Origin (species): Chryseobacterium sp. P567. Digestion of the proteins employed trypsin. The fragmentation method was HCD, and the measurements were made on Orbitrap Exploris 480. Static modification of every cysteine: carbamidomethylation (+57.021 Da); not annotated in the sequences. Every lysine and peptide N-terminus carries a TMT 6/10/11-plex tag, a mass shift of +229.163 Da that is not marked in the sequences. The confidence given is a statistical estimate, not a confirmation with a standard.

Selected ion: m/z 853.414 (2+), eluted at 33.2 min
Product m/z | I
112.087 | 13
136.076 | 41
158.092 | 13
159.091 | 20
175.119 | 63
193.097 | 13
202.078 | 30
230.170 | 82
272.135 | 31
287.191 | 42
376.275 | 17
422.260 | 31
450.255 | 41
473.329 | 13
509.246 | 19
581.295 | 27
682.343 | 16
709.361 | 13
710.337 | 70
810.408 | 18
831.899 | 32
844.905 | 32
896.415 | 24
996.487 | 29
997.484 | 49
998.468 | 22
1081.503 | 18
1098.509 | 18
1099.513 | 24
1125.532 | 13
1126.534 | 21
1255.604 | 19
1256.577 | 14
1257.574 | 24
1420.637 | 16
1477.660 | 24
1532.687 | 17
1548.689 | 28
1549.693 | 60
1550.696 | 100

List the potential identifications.
GYMEWTTVGYNR
Reliability: very high

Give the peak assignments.
tag ion = 230.170; b4 = 710.337; y1 = 175.119; b1 = 287.191; imm Y = 136.076; b2 = 450.255; prec-NH3++ = 844.905; y2-NH3 = 272.135; a2 = 422.260; y8 = 996.487; b3 = 581.295; b5 = 896.415; b7 isotope = 1099.513; imm W = 159.091; y4 = 509.246; b7 = 1098.509; y7 = 810.408; a4 = 682.343; y10 = 1256.577; y6 = 709.361; y9 = 1125.532; y1-NH3 = 158.092; imm R-NH3 = 112.087

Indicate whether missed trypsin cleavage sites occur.
None were missed.

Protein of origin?
T9SS type A sorting domain-containing protein (EU348_20180, A0A411DSR9, Chryseobacterium indologenes), residues 251 to 262; number of other genes with the same peptide: 1.

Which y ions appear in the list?
y1, y4, y6, y7, y8, y9 and y10.